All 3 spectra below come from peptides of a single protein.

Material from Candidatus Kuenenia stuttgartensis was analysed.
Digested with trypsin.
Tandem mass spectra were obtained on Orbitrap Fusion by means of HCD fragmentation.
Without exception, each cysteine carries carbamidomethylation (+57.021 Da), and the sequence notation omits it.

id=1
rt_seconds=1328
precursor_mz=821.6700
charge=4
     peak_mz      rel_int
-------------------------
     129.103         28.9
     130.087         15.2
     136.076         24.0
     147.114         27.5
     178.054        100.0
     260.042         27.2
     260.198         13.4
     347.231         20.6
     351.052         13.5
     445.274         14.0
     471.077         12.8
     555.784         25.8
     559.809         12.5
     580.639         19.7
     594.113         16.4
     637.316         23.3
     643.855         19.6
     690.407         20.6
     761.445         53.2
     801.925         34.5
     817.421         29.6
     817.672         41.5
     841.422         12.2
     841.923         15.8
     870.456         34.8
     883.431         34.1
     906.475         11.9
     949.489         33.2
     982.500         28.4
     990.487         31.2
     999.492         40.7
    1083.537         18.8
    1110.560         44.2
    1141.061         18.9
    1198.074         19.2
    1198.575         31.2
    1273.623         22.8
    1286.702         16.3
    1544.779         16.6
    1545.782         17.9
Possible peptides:
1. SANLRPEDVQYISAHGTGTPANDKAETISIK - 99%
Ions assigned:
  129.103 y1-H2O
  130.087 y1-NH3
  136.076 imm(Y)
  147.114 y1
  260.198 y2
  347.231 y3
  445.274 y8^2+
  555.784 b10^2+
  559.809 y10^2+
  580.639 y17^3+
  637.316 b11^2+
  643.855 y12^2+
  690.407 y6
  761.445 y7
  801.925 y16^2+
  817.421 prec-NH3^4+
  817.672 prec-NH3^4+ iso1
  841.422 b15^2+
  841.923 b15^2+ iso1
  870.456 y17^2+
  883.431 b8
  949.489 y19^2+
  982.500 b9
  990.487 b19-H2O^2+
  999.492 b19^2+
  1083.537 b21^2+
  1110.560 b10
  1198.074 b23^2+
  1198.575 b23^2+ iso1
  1273.623 b11
  1286.702 y12
  1544.779 b14
  1545.782 b14 iso1

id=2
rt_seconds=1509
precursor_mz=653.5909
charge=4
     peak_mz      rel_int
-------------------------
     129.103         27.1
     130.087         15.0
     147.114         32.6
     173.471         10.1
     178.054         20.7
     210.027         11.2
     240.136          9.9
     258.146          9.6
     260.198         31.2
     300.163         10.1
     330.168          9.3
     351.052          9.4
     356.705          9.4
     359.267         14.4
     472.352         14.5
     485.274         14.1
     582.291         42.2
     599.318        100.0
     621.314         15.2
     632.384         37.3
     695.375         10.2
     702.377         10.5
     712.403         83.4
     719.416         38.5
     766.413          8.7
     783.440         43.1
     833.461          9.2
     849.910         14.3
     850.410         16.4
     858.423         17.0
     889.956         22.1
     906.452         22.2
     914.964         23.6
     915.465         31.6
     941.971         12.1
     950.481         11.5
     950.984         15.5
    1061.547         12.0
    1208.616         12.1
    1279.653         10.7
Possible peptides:
1. KQEVNIALNNAHAFGGNNSCLVIK - 99%
Ions assigned:
  129.103 y1-H2O
  130.087 y1-NH3
  147.114 y1
  240.136 b2-NH3
  260.198 y2
  300.163 b5^2+
  356.705 b6^2+
  359.267 y3
  472.352 y4
  485.274 b4
  582.291 b5-NH3
  599.318 b5
  632.384 y5
  695.375 b6-NH3
  702.377 b13^2+
  712.403 b6
  719.416 y6
  766.413 b7-NH3
  783.440 b7
  833.461 y7
  849.910 y16-NH3^2+
  850.410 y16-NH3^2+ iso1
  858.423 y16^2+
  889.956 b17^2+
  906.452 y17-NH3^2+
  914.964 y17^2+
  915.465 y17^2+ iso1
  941.971 y18-NH3^2+
  950.481 y18^2+
  950.984 y18^2+ iso1
  1061.547 y10
  1208.616 y11
  1279.653 y12

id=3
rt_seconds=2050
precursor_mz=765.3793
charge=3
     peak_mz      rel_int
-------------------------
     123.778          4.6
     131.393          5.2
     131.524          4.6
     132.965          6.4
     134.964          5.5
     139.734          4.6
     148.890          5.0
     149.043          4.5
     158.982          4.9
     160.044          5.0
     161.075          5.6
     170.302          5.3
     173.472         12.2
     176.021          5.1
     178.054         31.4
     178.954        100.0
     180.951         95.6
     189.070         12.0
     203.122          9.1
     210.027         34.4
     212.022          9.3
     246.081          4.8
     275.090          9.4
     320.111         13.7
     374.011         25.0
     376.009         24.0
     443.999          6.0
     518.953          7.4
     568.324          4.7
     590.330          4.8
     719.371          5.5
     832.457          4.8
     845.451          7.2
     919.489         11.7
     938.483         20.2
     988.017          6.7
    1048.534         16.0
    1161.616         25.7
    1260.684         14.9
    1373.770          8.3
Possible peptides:
1. GMMVGEGAGMLVLESLESAEKR - 99%
Ions assigned:
  161.075 a2
  189.070 b2
  320.111 b3
  590.330 y5
  719.371 y6
  832.457 y7
  845.451 y16^2+
  919.489 y8
  938.483 y18^2+
  988.017 y19^2+
  1048.534 y9
  1161.616 y10
  1260.684 y11
  1373.770 y12

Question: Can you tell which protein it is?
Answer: 3-oxoacyl-[acyl-carrier-protein] synthase 2 (fabF, Q1Q2X4, Kuenenia stuttgartiensis).

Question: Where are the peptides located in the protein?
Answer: GMMVGEGAGMLVLESLESAEKR (221-242), SANLRPEDVQYISAHGTGTPANDKAETISIK (282-312), KQEVNIALNNAHAFGGNNSCLVIK (379-402).

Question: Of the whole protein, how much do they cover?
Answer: Out of 406 residues, 77; that is 19%.